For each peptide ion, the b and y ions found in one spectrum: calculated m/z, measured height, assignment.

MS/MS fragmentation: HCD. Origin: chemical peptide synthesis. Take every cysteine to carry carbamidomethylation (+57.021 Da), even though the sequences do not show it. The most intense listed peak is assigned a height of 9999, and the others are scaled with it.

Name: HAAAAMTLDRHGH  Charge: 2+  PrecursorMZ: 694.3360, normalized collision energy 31
m/z: 156.077; rel: 1999; assignment: y1,
m/z: 209.103; rel: 9999; assignment: b2,
m/z: 280.140; rel: 2600; assignment: b3,
m/z: 351.178; rel: 3401; assignment: b4,
m/z: 506.258; rel: 3401; assignment: y4,
m/z: 616.801; rel: 2600; assignment: b12(2+),
m/z: 625.807; rel: 6699; assignment: y12(2+),
m/z: 835.417; rel: 2300; assignment: y7,
m/z: 882.414; rel: 1600; assignment: b9,
m/z: 966.457; rel: 3798; assignment: y8,
m/z: 1037.495; rel: 2700; assignment: y9,
m/z: 1108.532; rel: 3000; assignment: y10,
m/z: 1179.569; rel: 5898; assignment: y11

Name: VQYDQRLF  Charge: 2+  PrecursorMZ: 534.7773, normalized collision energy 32
m/z: 166.086; rel: 5497; assignment: y1,
m/z: 228.134; rel: 3701; assignment: b2,
m/z: 435.271; rel: 400; assignment: y3,
m/z: 563.330; rel: 6601; assignment: y4,
m/z: 678.357; rel: 2900; assignment: y5,
m/z: 841.420; rel: 9999; assignment: y6,
m/z: 969.479; rel: 1300; assignment: y7

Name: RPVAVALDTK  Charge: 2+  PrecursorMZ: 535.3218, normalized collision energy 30
m/z: 147.113; rel: 1500; assignment: y1,
m/z: 248.160; rel: 9301; assignment: y2,
m/z: 297.690; rel: 200; assignment: b6(2+),
m/z: 363.187; rel: 700; assignment: y3,
m/z: 411.745; rel: 200; assignment: b8(2+),
m/z: 424.267; rel: 100; assignment: b4,
m/z: 476.271; rel: 300; assignment: y4,
m/z: 523.335; rel: 700; assignment: b5,
m/z: 547.309; rel: 300; assignment: y5,
m/z: 594.372; rel: 1000; assignment: b6,
m/z: 707.456; rel: 1100; assignment: b7,
m/z: 822.483; rel: 9999; assignment: b8,
m/z: 913.535; rel: 600; assignment: y9,
m/z: 923.531; rel: 1400; assignment: b9

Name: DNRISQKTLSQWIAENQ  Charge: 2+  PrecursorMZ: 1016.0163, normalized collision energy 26
m/z: 147.076; rel: 1177; assignment: y1,
m/z: 261.119; rel: 4707; assignment: y2,
m/z: 386.178; rel: 1765; assignment: b3,
m/z: 390.162; rel: 1177; assignment: y3,
m/z: 461.199; rel: 4118; assignment: y4,
m/z: 499.262; rel: 2353; assignment: b4,
m/z: 574.283; rel: 2353; assignment: y5,
m/z: 586.294; rel: 1765; assignment: b5,
m/z: 714.353; rel: 2942; assignment: b6,
m/z: 729.378; rel: 2353; assignment: b12(2+),
m/z: 760.362; rel: 2353; assignment: y6,
m/z: 785.920; rel: 4707; assignment: b13(2+),
m/z: 821.439; rel: 3530; assignment: b14(2+),
m/z: 842.448; rel: 4118; assignment: b7,
m/z: 885.960; rel: 7646; assignment: b15(2+),
m/z: 888.421; rel: 588; assignment: y7,
m/z: 942.982; rel: 9999; assignment: b16(2+),
m/z: 943.496; rel: 7060; assignment: b8,
m/z: 958.503; rel: 8822; assignment: y16(2+),
m/z: 975.453; rel: 1177; assignment: y8,
m/z: 1056.580; rel: 4707; assignment: b9,
m/z: 1143.612; rel: 1177; assignment: b10,
m/z: 1271.670; rel: 2353; assignment: b11,
m/z: 1457.750; rel: 588; assignment: b12,
m/z: 1570.834; rel: 588; assignment: b13

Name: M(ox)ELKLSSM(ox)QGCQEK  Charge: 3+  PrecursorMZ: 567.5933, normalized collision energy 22
m/z: 147.113; rel: 909; assignment: y1,
m/z: 277.085; rel: 2727; assignment: b2,
m/z: 448.684; rel: 1817; assignment: y7(2+),
m/z: 476.728; rel: 1817; assignment: b8(2+),
m/z: 492.200; rel: 909; assignment: y8(2+),
m/z: 540.757; rel: 2727; assignment: b9(2+),
m/z: 564.245; rel: 1817; assignment: y4,
m/z: 621.266; rel: 5454; assignment: y5,
m/z: 656.305; rel: 3635; assignment: y11(2+),
m/z: 712.847; rel: 9999; assignment: y12(2+),
m/z: 749.325; rel: 4545; assignment: y6,
m/z: 777.369; rel: 3635; assignment: y13(2+),
m/z: 805.412; rel: 909; assignment: b7

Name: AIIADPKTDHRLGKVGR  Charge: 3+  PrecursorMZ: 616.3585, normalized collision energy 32
m/z: 175.119; rel: 900; assignment: y1,
m/z: 185.128; rel: 2099; assignment: b2,
m/z: 298.213; rel: 1000; assignment: b3,
m/z: 369.250; rel: 200; assignment: b4,
m/z: 461.788; rel: 9999; assignment: y8(2+),
m/z: 484.277; rel: 200; assignment: b5,
m/z: 569.826; rel: 400; assignment: y10(2+),
m/z: 629.409; rel: 300; assignment: y6,
m/z: 633.873; rel: 300; assignment: y11(2+),
m/z: 682.399; rel: 9599; assignment: y12(2+),
m/z: 739.913; rel: 1500; assignment: y13(2+),
m/z: 775.432; rel: 3200; assignment: y14(2+),
m/z: 831.974; rel: 3000; assignment: y15(2+),
m/z: 888.516; rel: 100; assignment: y16(2+),
m/z: 922.569; rel: 400; assignment: y8,
m/z: 925.499; rel: 1400; assignment: b9

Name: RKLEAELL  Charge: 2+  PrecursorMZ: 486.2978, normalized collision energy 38
m/z: 132.102; rel: 2400; assignment: y1,
m/z: 245.186; rel: 1500; assignment: y2,
m/z: 264.169; rel: 200; assignment: b4(2+),
m/z: 285.203; rel: 300; assignment: b2,
m/z: 299.687; rel: 600; assignment: b5(2+),
m/z: 364.208; rel: 900; assignment: b6(2+),
m/z: 398.287; rel: 400; assignment: b3,
m/z: 420.751; rel: 400; assignment: b7(2+),
m/z: 527.330; rel: 2600; assignment: b4,
m/z: 598.367; rel: 2199; assignment: b5,
m/z: 727.410; rel: 9999; assignment: b6,
m/z: 840.494; rel: 900; assignment: b7

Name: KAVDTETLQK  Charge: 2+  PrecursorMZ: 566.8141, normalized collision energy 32
m/z: 147.113; rel: 3803; assignment: y1,
m/z: 200.139; rel: 2254; assignment: b2,
m/z: 258.145; rel: 2675; assignment: b5(2+),
m/z: 275.171; rel: 1972; assignment: y2,
m/z: 299.208; rel: 2395; assignment: b3,
m/z: 388.255; rel: 845; assignment: y3,
m/z: 414.235; rel: 1127; assignment: b4,
m/z: 489.303; rel: 2395; assignment: y4,
m/z: 618.346; rel: 1408; assignment: y5,
m/z: 644.325; rel: 1268; assignment: b6,
m/z: 719.393; rel: 3239; assignment: y6,
m/z: 745.373; rel: 1831; assignment: b7,
m/z: 834.420; rel: 6055; assignment: y7,
m/z: 858.457; rel: 3098; assignment: b8,
m/z: 933.489; rel: 9580; assignment: y8,
m/z: 986.515; rel: 2395; assignment: b9,
m/z: 1004.526; rel: 9999; assignment: y9

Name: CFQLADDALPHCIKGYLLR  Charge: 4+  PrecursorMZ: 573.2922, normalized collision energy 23
m/z: 308.106; rel: 700; assignment: b2,
m/z: 419.569; rel: 1800; assignment: y10(3+),
m/z: 436.165; rel: 1000; assignment: b3,
m/z: 457.264; rel: 500; assignment: y11(3+),
m/z: 480.943; rel: 600; assignment: y12(3+),
m/z: 519.285; rel: 300; assignment: y13(3+),
m/z: 549.249; rel: 700; assignment: b4,
m/z: 557.628; rel: 800; assignment: y14(3+),
m/z: 580.324; rel: 500; assignment: y9(2+),
m/z: 581.307; rel: 1999; assignment: y15(3+),
m/z: 619.001; rel: 1100; assignment: y16(3+),
m/z: 620.286; rel: 400; assignment: b5,
m/z: 621.372; rel: 200; assignment: y5,
m/z: 628.850; rel: 9999; assignment: y10(2+),
m/z: 661.688; rel: 1400; assignment: y17(3+),
m/z: 685.392; rel: 800; assignment: y11(2+),
m/z: 710.710; rel: 300; assignment: y18(3+),
m/z: 720.911; rel: 700; assignment: y12(2+),
m/z: 778.424; rel: 400; assignment: y13(2+),
m/z: 835.938; rel: 800; assignment: y14(2+),
m/z: 850.340; rel: 700; assignment: b7,
m/z: 871.456; rel: 600; assignment: y15(2+),
m/z: 921.377; rel: 1800; assignment: b8